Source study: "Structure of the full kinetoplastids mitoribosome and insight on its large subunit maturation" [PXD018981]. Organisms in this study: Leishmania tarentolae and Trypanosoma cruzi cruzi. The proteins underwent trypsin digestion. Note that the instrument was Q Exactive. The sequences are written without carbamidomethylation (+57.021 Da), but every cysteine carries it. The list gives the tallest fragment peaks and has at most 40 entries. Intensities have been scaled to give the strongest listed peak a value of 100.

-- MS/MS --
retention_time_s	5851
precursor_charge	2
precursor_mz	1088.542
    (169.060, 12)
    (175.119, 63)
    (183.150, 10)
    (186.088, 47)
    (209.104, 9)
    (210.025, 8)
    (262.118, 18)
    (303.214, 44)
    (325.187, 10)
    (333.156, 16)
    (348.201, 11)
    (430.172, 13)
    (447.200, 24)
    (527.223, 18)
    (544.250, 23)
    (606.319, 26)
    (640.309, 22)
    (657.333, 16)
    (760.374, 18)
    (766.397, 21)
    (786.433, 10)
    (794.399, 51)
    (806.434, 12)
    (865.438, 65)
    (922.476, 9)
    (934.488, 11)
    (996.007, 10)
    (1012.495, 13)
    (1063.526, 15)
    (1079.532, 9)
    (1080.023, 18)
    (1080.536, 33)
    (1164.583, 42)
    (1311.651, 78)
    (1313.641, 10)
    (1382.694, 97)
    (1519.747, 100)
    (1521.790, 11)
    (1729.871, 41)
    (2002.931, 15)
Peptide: GQFNPIHAFTEQSISSEKR
Confidence in the match: 0.99
Other contenders: none found
Mods: none | Theoretical neutral mass: 2175.0709 Da | Matched intensity: 91% | Cleavages seen: 14 of 18 | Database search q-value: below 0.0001 | Protein: Mitochondrial RNA binding complex 1 subunit (LtaPh_3327400, A0A640KWS6) | Taxon: Leishmania tarentolae | Residues the ladder does not order: G1-Q2, S13-I14, S15-E17
Identified fragments: 169.060 -> b2-NH3 | 175.119 -> y1 | 186.088 -> b2 | 209.104 -> int. HA | 262.118 -> int. FN | 303.214 -> y2 | 325.187 -> int. NPI | 333.156 -> b3 | 348.201 -> int. PIH | 430.172 -> b4-NH3 | 447.200 -> b4 | 527.223 -> b5-NH3 | 544.250 -> b5 | 606.319 -> y5 | 640.309 -> b6-NH3 | 657.333 -> b6 | 760.374 -> y13^2 | 766.397 -> a7 | 794.399 -> b7 | 806.434 -> y7 | 865.438 -> b8 | 922.476 -> y16^2 | 934.488 -> y8 | 996.007 -> y17^2 | 1012.495 -> b9 | 1063.526 -> y9 | 1079.532 -> parent-H2O^2 | 1080.023 -> parent-NH3^2 | 1164.583 -> y10 | 1311.651 -> y11 | 1382.694 -> y12 | 1519.747 -> y13 | 1729.871 -> y15